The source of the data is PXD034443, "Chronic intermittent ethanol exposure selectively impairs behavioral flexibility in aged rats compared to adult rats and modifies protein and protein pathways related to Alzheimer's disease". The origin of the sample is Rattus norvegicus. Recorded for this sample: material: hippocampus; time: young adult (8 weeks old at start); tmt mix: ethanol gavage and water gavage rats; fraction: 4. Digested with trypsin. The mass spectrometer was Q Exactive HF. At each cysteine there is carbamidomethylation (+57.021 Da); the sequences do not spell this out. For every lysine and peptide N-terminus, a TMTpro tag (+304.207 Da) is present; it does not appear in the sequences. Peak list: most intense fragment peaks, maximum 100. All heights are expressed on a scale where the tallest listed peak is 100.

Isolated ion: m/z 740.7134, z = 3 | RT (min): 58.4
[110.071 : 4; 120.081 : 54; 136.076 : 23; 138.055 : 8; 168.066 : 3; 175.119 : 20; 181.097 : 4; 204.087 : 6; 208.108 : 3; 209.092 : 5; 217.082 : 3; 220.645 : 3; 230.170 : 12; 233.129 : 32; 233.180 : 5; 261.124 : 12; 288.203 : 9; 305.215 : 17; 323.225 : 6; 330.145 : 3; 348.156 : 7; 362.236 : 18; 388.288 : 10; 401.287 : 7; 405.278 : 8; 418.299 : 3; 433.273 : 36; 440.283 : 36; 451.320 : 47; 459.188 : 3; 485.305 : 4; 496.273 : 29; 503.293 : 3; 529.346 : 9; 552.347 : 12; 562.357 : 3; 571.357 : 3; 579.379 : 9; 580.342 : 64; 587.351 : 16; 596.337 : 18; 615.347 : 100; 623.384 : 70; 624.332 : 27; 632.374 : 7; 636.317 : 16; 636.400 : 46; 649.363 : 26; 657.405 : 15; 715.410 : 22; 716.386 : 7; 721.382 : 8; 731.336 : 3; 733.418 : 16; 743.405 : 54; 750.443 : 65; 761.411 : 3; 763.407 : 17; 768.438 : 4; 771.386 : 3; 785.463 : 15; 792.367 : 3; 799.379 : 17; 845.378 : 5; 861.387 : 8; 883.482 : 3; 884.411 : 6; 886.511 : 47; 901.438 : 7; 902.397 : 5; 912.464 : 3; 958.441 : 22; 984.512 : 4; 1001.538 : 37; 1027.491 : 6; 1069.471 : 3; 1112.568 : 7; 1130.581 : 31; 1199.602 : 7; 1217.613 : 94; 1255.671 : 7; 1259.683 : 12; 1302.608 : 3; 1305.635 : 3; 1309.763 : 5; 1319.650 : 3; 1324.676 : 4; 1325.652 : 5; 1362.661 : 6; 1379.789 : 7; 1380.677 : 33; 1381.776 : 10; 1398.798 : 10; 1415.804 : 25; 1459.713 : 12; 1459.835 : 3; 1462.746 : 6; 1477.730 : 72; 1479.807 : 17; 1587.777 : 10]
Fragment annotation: 175.119 y1; 288.203 y2; 401.287 y3; 529.346 y4; 657.405 y5; 785.463 y6; 886.511 y7; 1001.538 y8; 1130.581 y9; 1217.613 y10; 1380.677 y11; 1477.730 y12; 615.347 b2; 743.405 b3; 768.438 y6-17; 984.512 y8-17; 1112.568 y9-18; 1199.602 y10-18; 1362.661 y11-18; 1459.713 y12-18; 1587.777 y13-18; 587.351 a2; 715.410 a3; 217.082 int(SE); 233.129 int(PY-28); 261.124 int(PY); 330.145 int(PYS-18); 348.156 int(PYS); 120.081 imm F; 136.076 imm Y; 305.215 cleaved tag
Match: FYQPYSEDTQQQIIR [very strong, 99%]
Theoretical neutral mass: 2219.1183 Da
Precursor error: +0.0 ppm
Share of listed intensity explained: 47%
Cleavages seen: 13 of 14
Protein match: Adaptor related protein complex 3 subunit sigma 1 (Ap3s1, G3V9Y9)
Protein positions: 19-33
Organism: Rattus norvegicus
Neutral mass: 2219.118 Da